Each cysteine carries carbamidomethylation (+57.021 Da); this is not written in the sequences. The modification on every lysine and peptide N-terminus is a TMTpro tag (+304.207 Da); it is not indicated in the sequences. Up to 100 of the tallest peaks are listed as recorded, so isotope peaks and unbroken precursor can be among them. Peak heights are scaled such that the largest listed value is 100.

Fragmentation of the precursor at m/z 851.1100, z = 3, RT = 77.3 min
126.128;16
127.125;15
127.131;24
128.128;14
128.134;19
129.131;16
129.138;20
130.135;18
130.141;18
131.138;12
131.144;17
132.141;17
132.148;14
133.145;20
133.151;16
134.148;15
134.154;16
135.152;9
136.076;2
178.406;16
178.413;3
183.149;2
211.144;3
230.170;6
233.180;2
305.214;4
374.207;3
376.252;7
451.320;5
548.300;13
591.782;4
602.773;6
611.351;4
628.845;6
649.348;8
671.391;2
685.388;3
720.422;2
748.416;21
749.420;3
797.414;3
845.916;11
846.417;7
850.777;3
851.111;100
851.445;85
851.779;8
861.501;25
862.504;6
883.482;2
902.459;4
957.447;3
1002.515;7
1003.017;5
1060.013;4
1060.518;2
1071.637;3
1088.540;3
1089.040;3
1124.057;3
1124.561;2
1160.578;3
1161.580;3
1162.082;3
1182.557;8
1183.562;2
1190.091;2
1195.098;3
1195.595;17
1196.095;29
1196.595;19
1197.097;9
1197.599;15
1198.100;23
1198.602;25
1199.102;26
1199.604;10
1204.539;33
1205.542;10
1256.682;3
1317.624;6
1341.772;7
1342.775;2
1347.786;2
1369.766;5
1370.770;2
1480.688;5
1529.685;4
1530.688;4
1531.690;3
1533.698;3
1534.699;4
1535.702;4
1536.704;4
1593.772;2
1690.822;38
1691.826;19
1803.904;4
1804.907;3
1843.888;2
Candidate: no peptide assigned
Neutral mass: 2550.308 Da

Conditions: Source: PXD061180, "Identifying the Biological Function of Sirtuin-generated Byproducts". The sample was prepared from Homo sapiens. Experimental condition: strain: HCT116; material: cell lysate; extract: soluble fraction after 48-58 °C heat gradient; multiplexed treatments: water control, O-acetyl-ADP-ribose, ADP-ribose, nicotinamide, NAD, AMP (1 mM each). Peptides were generated by digestion with trypsin. The measurements used Orbitrap Fusion Lumos as the mass spectrometer and HCD for fragmentation.